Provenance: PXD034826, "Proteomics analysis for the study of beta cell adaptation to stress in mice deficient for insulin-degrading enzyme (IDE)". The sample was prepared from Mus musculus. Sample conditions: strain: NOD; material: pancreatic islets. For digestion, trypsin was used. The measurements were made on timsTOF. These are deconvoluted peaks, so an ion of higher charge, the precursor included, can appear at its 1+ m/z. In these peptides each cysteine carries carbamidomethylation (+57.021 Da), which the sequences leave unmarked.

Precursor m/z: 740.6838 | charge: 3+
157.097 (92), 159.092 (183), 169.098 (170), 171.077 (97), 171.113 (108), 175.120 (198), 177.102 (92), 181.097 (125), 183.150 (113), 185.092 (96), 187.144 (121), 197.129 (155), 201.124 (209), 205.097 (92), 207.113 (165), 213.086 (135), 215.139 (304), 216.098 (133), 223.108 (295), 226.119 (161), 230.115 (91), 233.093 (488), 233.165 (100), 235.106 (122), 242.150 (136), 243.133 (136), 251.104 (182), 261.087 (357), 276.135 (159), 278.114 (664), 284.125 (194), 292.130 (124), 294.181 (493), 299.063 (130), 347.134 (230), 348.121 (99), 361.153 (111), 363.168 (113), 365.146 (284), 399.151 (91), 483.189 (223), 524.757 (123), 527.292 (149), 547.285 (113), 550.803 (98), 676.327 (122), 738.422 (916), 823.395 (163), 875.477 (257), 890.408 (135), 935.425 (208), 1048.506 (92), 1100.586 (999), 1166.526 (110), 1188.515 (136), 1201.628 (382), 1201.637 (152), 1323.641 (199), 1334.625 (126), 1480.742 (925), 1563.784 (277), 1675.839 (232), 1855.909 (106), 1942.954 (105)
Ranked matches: {"YNSYQ[Deamidated]SFQTPQHPSFLFK": "low, 60%", "YNSYQSFQ[Deamidated]TPQHPSFLFK": "very low, 25%"}
Same sequence; the site is what is uncertain.
Species: Mus musculus; Precursor neutral mass: 2219.030 Da
Marked peaks, taking the likeliest candidate: 261.087 [b_2-NH3] | 278.114 [b_2] | 294.181 [y_2] | 347.134 [b_3-H2O] | 348.121 [b_3-NH3] | 363.168 [internal SFQ] | 365.146 [b_3] | 550.803 [y_9(2+)] | 738.422 [y_6] | 875.477 [y_7] | 1100.586 [y_9] | 1201.637 [y_10] | 1563.784 [y_13] | 1675.839 [y_14-NH3] | 1855.909 [y_15] | 1942.954 [y_16]